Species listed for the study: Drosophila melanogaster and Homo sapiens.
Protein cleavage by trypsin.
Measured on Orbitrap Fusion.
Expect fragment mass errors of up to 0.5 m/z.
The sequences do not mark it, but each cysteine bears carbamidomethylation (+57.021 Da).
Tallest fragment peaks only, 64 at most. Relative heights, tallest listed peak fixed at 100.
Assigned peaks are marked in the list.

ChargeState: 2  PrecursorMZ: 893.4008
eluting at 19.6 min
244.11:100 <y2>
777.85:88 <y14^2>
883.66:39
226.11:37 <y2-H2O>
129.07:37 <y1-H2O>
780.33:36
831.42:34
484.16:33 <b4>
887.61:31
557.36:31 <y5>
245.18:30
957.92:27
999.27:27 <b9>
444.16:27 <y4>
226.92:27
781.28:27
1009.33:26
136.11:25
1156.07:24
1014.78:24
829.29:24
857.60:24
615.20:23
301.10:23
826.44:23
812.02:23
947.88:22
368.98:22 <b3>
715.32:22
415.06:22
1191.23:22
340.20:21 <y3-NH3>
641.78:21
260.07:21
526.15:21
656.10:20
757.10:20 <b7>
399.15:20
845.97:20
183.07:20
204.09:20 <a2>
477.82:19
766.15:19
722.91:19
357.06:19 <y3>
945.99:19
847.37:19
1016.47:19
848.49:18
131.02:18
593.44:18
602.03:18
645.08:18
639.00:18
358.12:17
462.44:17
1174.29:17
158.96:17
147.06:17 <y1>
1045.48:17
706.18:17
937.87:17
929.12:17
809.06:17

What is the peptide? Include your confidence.
ACHDSGEELDDISLPK
Reliability: 99%

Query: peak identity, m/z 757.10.
m/z 757.10 is b7: the first 7 residues (ACHDSGE), charge 1+.

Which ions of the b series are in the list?
b3, b4, b7 and b9.

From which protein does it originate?
Methyl-CpG binding domain protein-like, isoform C (MBD-like, A0A0B4KGZ0, Drosophila melanogaster), residues 241 to 256.

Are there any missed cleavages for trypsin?
Count: 0.